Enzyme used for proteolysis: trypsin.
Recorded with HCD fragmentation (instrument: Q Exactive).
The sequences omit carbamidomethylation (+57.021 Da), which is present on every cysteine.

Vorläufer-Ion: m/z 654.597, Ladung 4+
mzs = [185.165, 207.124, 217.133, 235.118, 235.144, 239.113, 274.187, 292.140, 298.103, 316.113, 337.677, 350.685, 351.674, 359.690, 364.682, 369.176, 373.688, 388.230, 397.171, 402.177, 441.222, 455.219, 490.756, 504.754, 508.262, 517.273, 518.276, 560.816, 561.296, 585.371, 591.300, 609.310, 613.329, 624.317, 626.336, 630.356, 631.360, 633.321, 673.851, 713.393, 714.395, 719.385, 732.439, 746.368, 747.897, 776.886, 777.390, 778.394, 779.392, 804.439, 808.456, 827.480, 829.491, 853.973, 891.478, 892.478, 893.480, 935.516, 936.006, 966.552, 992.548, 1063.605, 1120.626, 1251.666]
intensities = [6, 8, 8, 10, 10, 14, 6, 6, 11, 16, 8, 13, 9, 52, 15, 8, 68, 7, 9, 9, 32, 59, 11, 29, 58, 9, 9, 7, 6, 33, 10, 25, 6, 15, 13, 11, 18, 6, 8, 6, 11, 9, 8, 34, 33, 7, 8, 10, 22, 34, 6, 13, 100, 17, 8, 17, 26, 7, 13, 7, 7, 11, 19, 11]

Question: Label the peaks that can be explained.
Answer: 274.187 (y2+ +VR) | 585.371 (y5+ +PTI) | 732.439 (y6+ +F) | 829.491 (y7+ +P) | 966.552 (y8+ +H) | 1063.605 (y9+ +P) | 1120.626 (y10+ +G) | 560.816 (y10++) | 1251.666 (y11+ +M) | 626.336 (y11++) | 719.385 (y13++ +SV) | 747.897 (y14++ +G) | 804.439 (y15++ +L) | 853.973 (y16++ +V) | 508.262 (b4+) | 609.310 (b5+ +T) | 746.368 (b6+ +H) | 373.688 (b6++) | 455.219 (b7++ +Y) | 504.754 (b8++ +V) | 561.296 (b9++ +L) | 633.321 (b11++ +GS) | 776.886 (b14++ +VMG) | 591.300 (b5-H2O+) | 364.682 (b6-H2O++) | 624.317 (b11-H2O++) | 673.851 (b12-H2O++) | 207.124 (internal PH-CO) | 235.118 (internal PH) | 239.113 (internal TH) | 292.140 (internal GPH) | 402.177 (internal THY) | 777.390 (b14++ M+1)

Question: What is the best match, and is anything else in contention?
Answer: {"RVHDTHYVLGSVMGPHPFPTIVR": "firm"}

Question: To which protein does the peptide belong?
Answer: Tryptophan synthase beta chain (trpB, L7VQA5, Thermoclostridium stercorarium), residues 178 to 200 (not unique: other genes encoding it, 1).